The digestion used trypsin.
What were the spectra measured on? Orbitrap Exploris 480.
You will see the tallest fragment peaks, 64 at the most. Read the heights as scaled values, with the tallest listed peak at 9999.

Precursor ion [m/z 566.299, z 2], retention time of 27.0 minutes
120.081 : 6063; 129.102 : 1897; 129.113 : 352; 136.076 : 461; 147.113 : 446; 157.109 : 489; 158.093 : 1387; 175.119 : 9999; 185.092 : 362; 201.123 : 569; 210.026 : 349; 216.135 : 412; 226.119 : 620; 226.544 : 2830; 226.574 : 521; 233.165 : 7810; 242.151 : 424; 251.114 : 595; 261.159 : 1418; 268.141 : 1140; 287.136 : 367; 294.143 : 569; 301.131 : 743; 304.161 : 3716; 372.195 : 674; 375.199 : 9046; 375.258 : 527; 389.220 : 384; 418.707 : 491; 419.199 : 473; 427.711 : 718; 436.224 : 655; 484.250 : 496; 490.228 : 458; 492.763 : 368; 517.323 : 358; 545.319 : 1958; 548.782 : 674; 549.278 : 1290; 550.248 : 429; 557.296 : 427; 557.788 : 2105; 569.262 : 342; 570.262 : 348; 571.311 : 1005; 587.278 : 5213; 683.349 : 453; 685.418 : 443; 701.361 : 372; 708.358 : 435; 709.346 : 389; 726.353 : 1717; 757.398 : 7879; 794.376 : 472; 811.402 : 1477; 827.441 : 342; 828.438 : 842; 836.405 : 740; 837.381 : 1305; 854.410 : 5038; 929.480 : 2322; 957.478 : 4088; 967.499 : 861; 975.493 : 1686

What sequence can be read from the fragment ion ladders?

At charge 2+, a precursor m/z of 566.299 gives a neutral mass of 1130.583 Da.

y series, C-terminal residue first, counted from water plus a proton (19.018):
y1 175.119: +156.101 = R
y2 304.161: +129.042 = E
y3 375.199: +71.038 = A
y4 490.228: +115.029 = D
y5 587.278: +97.050 = P
Beyond the last y ion, up to the whole peptide (MH+): 544.31 = a stretch of undetermined residues

Reading the b ions from the N-terminus, with a proton (1.007) as the start:
b2 261.159: +260.152 = a gap, perhaps F + L/I
b3 389.220: +128.061 = Q
b4 545.319: +156.099 = R
b6 757.398: +212.079 = a gap, perhaps D + P
b7 828.438: +71.040 = A
b8 957.478: +129.040 = E
Remaining mass between the last b ion and MH+ - H2O: 156.10 = R

These singly charged ions give only part of the sequence: <gap 260.152>QRPDAER.

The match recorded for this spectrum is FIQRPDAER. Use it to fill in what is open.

Gap 260.152 -> FI (260.152)
Its calculated mass is 1130.583 Da, and the precursor gives 1130.583.

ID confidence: 99%
Explained peaks: 120.081 Imm-F, 129.113 Imm-R, 157.109 y1-H2O, 158.093 y1-NH3, 175.119 y1, 233.165 a2, 242.151 int IQ, 261.159 b2, 287.136 y2-NH3, 294.143 y5(2+), 304.161 y2, 372.195 y6(2+), 375.199 y3, 389.220 b3, 427.711 y7-NH3(2+), 436.224 y7(2+), 484.250 y8-NH3(2+), 490.228 y4, 492.763 y8(2+), 517.323 a4, 545.319 b4, 557.296 precursor-H2O(2+), 557.788 precursor-NH3(2+), 569.262 y5-H2O, 587.278 y5, 726.353 y6-NH3, 757.398 b6, 828.438 b7, 854.410 y7-NH3, 929.480 a8, 957.478 b8, 967.499 y8-NH3